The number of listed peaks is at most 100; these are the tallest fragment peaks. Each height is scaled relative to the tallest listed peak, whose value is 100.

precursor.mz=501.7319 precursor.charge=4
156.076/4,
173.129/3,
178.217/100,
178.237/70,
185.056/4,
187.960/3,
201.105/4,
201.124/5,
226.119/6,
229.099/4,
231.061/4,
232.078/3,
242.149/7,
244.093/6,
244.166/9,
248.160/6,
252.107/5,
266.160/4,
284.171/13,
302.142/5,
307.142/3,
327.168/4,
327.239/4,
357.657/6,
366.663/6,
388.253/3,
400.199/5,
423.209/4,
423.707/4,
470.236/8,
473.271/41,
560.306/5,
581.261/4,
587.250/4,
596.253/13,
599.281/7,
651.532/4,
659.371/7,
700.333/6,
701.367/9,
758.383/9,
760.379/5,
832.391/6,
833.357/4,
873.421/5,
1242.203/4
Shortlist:
1) DDEKETKETDITEADHK | 90%
Modified residues: none; Chemical formula: C81H130N22O37; Bonds covered: 6 of 16; Observed mass: 2002.898 Da
Annotation: 284.17: y2 +HK; 470.24: y4 +AD; 599.28: y5 +E; 700.33: y6 +T; 231.06: b2 +DD; 596.25: b10++; 266.16: y2-H2O; 581.26: y5-H2O; 587.25: b10-H2O++

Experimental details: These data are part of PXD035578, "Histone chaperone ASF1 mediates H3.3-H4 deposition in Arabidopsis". The sample was obtained from Arabidopsis thaliana. Recorded for this sample: strain: Col-0; method: IP-MS, 140 min gradient, Orbitrap. The sample was digested using trypsin. Fragmentation technique: HCD.